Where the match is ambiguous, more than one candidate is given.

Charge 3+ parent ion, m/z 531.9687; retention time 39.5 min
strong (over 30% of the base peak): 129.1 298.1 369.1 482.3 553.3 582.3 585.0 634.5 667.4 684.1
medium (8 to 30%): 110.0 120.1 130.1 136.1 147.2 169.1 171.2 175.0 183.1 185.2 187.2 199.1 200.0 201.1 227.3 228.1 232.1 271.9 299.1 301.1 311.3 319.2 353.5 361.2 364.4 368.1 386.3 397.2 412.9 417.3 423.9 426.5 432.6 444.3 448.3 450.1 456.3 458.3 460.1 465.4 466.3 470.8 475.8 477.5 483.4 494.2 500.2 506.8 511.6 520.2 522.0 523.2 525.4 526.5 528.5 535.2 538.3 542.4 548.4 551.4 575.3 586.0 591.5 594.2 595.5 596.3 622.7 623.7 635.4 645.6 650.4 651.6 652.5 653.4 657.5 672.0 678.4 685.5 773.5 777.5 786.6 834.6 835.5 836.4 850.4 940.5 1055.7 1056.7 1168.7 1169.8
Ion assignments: imm H at 110.0; y(1) at 175.0; y(2) at 232.1; y(5)++ at 298.1; y(4) at 458.3; y(8)++ at 470.8; b(9)++ at 500.2; y(9)++ at 528.5; y(10)++ at 585.0; y(5) at 595.5; y(11)++ at 634.5; y(6) at 652.5; y(6) isotope at 653.4; y(12)++ at 684.1; y(8) at 940.5; y(10) at 1168.7
Candidate sequences:
* KVVVIDC[Carbamidomethyl]QGHLLGR (near certain)
PTMs: carbamidomethylation on C7 | Formula: C69H120N22O19S | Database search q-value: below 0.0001 | Protein match: Ribosomal protein RPL13A (RPL13A, A0A125YU06) | Observed mass: 1592.884 Da

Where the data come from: The sample was obtained from Toxoplasma gondii. The digesting enzyme was trypsin. Acquisition instrument: Orbitrap Eclipse. Fragment m/z values are accurate only to about 0.5.